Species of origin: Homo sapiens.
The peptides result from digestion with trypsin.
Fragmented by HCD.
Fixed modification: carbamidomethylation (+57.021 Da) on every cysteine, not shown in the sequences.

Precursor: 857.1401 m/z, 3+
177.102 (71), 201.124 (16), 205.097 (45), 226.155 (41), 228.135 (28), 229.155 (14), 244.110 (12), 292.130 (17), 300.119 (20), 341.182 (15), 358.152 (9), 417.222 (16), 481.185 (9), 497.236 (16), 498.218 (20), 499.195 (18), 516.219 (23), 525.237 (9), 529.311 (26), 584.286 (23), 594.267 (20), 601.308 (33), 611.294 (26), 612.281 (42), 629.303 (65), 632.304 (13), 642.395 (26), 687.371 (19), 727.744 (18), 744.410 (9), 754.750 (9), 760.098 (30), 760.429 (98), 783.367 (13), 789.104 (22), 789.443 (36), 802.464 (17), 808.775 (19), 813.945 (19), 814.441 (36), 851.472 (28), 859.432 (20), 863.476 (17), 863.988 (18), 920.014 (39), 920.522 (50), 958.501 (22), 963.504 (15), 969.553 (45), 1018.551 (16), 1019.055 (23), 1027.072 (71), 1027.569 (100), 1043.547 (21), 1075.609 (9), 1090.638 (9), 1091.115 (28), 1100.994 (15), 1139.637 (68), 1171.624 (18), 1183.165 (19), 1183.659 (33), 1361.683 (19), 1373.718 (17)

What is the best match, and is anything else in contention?
1) GFSPKDVLVRWLQGSQELPREK: 99%

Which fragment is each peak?
* 529.311 = y4
* 642.395 = y5
* 1043.547 = y9
* 1171.624 = y10
* 813.945 = y13++
* 863.476 = y14++
* 920.014 = y15++
* 969.553 = y16++
* 1027.072 = y17++
* 1091.115 = y18++
* 1139.637 = y19++
* 760.098 = y19+++
* 1183.165 = y20++
* 789.104 = y20+++
* 205.097 = b2
* 292.130 = b3
* 632.304 = b6
* 1018.551 = y17-NH3++
* 177.102 = a2
* 851.472 = p-NH3+++
* 341.182 = internal PKD
* 789.443 = y20+++ isotope
* 814.441 = y13++ isotope
* 920.522 = y15++ isotope
* 1019.055 = y17-NH3++ isotope
* 1027.569 = y17++ isotope
* 1183.659 = y20++ isotope